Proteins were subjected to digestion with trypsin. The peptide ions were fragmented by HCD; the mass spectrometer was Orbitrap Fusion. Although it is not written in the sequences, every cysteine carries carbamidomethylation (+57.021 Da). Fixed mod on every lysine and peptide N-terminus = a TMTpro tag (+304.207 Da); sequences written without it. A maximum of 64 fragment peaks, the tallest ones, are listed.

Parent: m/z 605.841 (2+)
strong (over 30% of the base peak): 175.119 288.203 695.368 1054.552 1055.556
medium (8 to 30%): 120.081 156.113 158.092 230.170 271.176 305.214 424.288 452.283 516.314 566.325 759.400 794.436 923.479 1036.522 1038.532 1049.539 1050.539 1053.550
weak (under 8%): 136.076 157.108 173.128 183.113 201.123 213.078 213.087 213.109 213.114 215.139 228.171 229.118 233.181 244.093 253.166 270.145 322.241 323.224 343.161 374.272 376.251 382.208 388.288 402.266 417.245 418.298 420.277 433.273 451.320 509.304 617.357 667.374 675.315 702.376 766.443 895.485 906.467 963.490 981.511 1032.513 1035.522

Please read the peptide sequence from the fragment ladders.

A neutral mass of 1209.667 Da follows from the precursor at m/z 605.841 with charge 2+.

y series (read from the C-terminus; start 19.018, water plus a proton):
y1 175.119: +156.101 = R
y2 288.203: +113.084 = L/I
y3 417.245: +129.042 = E
y4 516.314: +99.069 = V
y 702.376: +186.062 = tentatively W, or A + D, or E + G, order unknown
y 759.400: +57.024 = G
MH+ minus the last y ion: 451.27 = F with the terminal +304.21

For the b series, read from the N-terminus and start from a proton (1.007):
b1 452.283: +451.276 = F with the terminal +304.21
b2 509.304: +57.021 = G
b3 566.325: +57.021 = G
b4 695.368: +129.043 = E
b5 794.436: +99.068 = V
b6 923.479: +129.043 = E
Taking water and the last b ion from MH+ leaves 269.19 = tentatively L/I + R, order unknown

The peptide matched here is FGGEVELR; its mass is calculated as 1209.668 Da. The steps do not tell L from I, so the letters chosen there are not shown by the ladders.

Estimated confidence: 0.99
Peak annotations: y2 288.20 | y1 175.12 | b4 695.37 | y4 516.31 | y1-NH3 158.09 | tag ion 305.21 | b5 794.44 | b6 923.48 | y2-NH3 271.18 | b1 452.28 | b3 566.33 | y7 759.40 | immonium F 120.08 | a1 424.29 | a4 667.37 | int EV 229.12 | int EV-CO 201.12 | b2 509.30 | int GGE 244.09 | y1-H2O 157.11 | a6 895.49 | a5 766.44 | y3 417.25 | int GGEV 343.16 | y6 702.38